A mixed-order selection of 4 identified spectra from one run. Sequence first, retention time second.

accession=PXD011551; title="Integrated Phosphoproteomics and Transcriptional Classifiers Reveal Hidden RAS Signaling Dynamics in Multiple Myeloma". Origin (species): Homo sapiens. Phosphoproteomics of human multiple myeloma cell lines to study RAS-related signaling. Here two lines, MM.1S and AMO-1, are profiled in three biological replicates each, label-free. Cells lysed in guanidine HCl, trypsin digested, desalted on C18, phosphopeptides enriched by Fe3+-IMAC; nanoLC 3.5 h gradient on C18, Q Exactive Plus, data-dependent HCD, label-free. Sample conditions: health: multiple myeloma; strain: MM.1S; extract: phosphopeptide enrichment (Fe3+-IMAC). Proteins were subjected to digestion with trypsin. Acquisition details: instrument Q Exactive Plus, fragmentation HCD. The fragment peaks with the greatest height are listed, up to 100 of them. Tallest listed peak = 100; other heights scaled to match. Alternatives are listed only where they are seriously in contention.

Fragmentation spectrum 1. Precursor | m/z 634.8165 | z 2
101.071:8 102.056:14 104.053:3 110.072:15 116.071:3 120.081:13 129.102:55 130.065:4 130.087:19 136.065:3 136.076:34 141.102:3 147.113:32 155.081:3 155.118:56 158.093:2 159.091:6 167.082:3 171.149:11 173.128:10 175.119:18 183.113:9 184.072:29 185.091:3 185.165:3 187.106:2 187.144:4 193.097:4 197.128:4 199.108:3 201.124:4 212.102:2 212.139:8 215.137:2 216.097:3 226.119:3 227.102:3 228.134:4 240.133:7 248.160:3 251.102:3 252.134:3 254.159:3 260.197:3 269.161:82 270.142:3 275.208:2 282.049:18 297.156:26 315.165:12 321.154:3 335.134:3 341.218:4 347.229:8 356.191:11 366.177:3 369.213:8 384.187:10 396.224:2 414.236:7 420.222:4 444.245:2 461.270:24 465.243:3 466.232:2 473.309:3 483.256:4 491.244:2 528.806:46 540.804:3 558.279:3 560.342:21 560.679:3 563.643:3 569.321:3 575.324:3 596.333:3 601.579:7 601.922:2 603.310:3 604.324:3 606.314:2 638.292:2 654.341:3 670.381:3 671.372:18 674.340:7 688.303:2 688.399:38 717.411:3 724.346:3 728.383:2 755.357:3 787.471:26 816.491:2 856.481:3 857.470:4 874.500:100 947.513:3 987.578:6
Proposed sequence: GGS(+79.97)ISVQVNSIK
Match probability: 99%
Ion assignments:
imm Q: 101.071
y(1)-H2O: 129.102
y(1)-NH3: 130.087
y(1): 147.113
IS-CO internal: 173.128
IS-H2O internal: 183.113
b(3)-H3PO4: 184.072
SV internal: 187.106
IS internal: 201.124
VQ internal: 228.134
y(2): 260.197
b(3): 282.049
b(4)-H3PO4: 297.156
SVQ internal: 315.165
y(3): 347.229
b(5)-H3PO4: 384.187
SVQV internal: 414.236
y(4)-NH3: 444.245
y(4): 461.270
b(6)-H3PO4: 483.256
y(10)-H3PO4 2+: 528.806
y(5): 560.342
y(6)-H2O: 670.381
y(6)-NH3: 671.372
y(6): 688.399
y(7): 787.471
y(8)-H2O: 856.481
y(8)-NH3: 857.470
y(8): 874.500
y(9): 987.578
Recorded at 139.5 min

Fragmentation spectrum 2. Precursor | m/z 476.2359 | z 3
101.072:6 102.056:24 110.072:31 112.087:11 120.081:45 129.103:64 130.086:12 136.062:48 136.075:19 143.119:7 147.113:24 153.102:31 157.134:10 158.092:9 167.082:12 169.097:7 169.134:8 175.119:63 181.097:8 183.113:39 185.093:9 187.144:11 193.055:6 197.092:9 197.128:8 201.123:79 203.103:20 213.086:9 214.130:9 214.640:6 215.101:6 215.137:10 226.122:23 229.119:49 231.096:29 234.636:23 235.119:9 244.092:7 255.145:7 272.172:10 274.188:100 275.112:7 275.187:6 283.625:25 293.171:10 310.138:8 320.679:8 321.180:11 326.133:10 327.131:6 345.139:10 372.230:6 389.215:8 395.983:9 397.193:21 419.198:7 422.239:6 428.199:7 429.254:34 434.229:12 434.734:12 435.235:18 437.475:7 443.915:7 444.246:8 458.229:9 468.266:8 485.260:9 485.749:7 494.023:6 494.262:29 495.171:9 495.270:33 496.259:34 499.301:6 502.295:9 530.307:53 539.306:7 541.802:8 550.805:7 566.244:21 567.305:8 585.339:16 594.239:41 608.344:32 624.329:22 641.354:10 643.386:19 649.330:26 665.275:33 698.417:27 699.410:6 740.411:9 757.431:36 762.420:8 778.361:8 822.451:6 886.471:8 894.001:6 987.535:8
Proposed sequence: RGS(+79.97)NVALM(+15.99)LDVR
Match probability: 99%
Ion assignments:
imm R-NH3: 112.087
y(1)-NH3: 158.092
y(1): 175.119
b(2): 214.130
y(2): 274.188
y(3): 389.215
b(4)-H3PO4: 397.193
b(4): 495.171
b(5)-H3PO4: 496.259
y(4): 502.295
a(5): 566.244
b(6)-H3PO4: 567.305
y(5)-CH4SO: 585.339
b(5): 594.239
y(5): 649.330
b(6): 665.275
y(6)-CH4SO: 698.417
y(6): 762.420
b(7): 778.361
Recorded at 138.2 min

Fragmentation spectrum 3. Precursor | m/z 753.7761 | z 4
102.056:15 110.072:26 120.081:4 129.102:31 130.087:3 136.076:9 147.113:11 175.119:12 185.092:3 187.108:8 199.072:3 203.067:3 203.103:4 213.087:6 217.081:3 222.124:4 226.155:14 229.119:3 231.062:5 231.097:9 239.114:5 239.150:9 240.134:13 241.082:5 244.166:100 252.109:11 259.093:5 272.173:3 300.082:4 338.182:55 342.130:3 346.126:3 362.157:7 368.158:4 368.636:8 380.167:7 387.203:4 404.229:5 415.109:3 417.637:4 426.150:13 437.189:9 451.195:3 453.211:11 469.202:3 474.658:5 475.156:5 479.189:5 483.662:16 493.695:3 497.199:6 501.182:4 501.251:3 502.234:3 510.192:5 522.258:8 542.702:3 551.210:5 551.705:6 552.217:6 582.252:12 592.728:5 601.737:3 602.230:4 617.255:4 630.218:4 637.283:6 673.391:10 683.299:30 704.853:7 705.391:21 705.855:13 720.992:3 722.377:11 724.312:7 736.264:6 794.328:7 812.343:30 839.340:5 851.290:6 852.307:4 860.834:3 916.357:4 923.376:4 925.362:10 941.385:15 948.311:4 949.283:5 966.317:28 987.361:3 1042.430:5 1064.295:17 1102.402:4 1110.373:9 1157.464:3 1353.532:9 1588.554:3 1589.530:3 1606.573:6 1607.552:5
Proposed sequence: HNQGDS(+79.97)DDDVEETHPMDGNDSDYDPK
Match probability: 99%
Ion assignments:
imm E: 102.056
imm H: 110.072
y(1)-H2O: 129.102
y(1)-NH3: 130.087
imm Y: 136.076
y(1): 147.113
y(2)-H2O: 226.155
y(2): 244.166
b(2): 252.109
b(3)-H2O: 362.157
ETH internal: 368.158
b(7)-H3PO4 2+: 368.636
b(3): 380.167
b(8)-H3PO4 2+: 426.150
b(4): 437.189
b(9)-H3PO4 2+: 483.662
y(9)-NH3 2+: 497.199
y(4): 522.258
b(5): 552.217
PMDGND internal: 630.218
y(5): 637.283
y(6): 724.312
b(7)-H3PO4: 736.264
y(7): 839.340
b(8)-H3PO4: 851.290
y(15) 2+: 860.834
y(16)-H2O 2+: 916.357
y(16) 2+: 925.362
b(9)-H3PO4: 966.317
b(9): 1064.295
y(12): 1353.532
Recorded at 109.3 min

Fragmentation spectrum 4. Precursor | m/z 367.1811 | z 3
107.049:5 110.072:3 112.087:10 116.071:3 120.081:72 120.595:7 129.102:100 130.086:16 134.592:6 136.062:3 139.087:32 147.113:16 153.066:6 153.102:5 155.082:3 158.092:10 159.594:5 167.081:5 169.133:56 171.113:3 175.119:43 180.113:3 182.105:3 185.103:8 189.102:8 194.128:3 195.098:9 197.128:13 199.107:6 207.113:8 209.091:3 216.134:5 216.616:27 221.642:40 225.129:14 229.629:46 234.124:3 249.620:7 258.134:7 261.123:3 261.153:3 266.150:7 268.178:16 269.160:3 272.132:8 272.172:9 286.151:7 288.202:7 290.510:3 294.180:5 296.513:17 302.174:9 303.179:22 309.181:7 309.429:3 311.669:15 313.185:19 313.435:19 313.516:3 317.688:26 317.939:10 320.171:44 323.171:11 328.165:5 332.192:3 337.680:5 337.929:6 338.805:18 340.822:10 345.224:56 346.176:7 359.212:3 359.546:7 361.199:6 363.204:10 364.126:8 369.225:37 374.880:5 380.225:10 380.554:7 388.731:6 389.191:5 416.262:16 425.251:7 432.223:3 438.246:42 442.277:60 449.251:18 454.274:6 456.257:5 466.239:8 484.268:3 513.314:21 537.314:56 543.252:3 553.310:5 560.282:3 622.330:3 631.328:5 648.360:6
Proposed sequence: KSFS(+79.97)QPGLR
Match probability: 99%
Ion assignments:
imm R-NH3: 112.087
imm F: 120.081
y(1)-NH3: 158.092
y(1): 175.119
b(3) 2+: 182.105
b(2)-NH3: 199.107
b(2): 216.134
b(4)-H3PO4 2+: 216.616
y(4) 2+: 221.642
y(2): 288.202
y(3): 345.224
b(3)-NH3: 346.176
b(3): 363.204
y(4)-NH3: 425.251
b(4)-H3PO4: 432.223
y(4): 442.277
y(5)-NH3: 553.310
b(5)-H3PO4: 560.282
Recorded at 71.6 min